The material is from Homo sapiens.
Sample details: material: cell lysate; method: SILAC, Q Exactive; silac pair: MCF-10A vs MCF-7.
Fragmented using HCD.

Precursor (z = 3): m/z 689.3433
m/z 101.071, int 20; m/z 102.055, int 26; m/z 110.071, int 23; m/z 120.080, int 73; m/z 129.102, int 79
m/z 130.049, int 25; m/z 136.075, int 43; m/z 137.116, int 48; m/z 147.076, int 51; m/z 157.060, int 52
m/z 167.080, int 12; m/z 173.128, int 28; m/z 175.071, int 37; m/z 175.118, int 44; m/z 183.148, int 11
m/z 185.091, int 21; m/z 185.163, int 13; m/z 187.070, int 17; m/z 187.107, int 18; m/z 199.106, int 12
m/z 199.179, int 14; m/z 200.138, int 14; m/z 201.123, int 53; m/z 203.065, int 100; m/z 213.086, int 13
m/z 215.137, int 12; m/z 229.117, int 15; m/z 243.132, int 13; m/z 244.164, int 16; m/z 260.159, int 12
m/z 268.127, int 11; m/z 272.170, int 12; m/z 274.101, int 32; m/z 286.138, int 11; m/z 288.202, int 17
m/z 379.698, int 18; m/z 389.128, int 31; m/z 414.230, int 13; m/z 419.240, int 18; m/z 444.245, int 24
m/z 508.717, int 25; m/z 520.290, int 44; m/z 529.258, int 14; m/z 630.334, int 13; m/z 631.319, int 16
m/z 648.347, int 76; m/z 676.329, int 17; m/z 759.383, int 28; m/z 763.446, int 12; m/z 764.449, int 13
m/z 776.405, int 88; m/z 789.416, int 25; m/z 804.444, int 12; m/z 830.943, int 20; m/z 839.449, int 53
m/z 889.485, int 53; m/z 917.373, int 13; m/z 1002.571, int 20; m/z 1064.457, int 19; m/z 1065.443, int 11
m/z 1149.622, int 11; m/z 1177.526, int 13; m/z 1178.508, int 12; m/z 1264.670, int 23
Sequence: SDADPSTKDFLLQQTMLR, 99%
PTMs: none
Elemental formula: C88H144N24O31S
Calculated mass: 2065.0150 Da
Precursor mass error: -3.4 ppm
Bonds covered: 13 of 17
Taxon: Homo sapiens
Order not fixed by the main ion series: S1-D2, P5-K8
Annotated peaks:
- Q immonium, 101.071
- F immonium, 120.080
- int PS-H2O, 167.080
- a2, 175.071
- y1, 175.118
- int PS, 185.091
- int DA, 187.070
- b2, 203.065
- int DP, 213.086
- int PST-H2O, 268.127
- b3, 274.101
- int PST, 286.138
- y2, 288.202
- y6-H2O++, 379.698
- b4, 389.128
- int PSTK, 414.230
- y3, 419.240
- y4, 520.290
- int PSTKD, 529.258
- y5-H2O, 630.334
- y5-NH3, 631.319
- y5, 648.347
- int PSTKDF, 676.329
- y6-NH3, 759.383
- y6, 776.405
- y14-NH3++, 830.943
- y14++, 839.449
- y7, 889.485
- b9, 917.373
- y8, 1002.571
- b10, 1064.457
- y9, 1149.622
- b11, 1177.526
- y10, 1264.670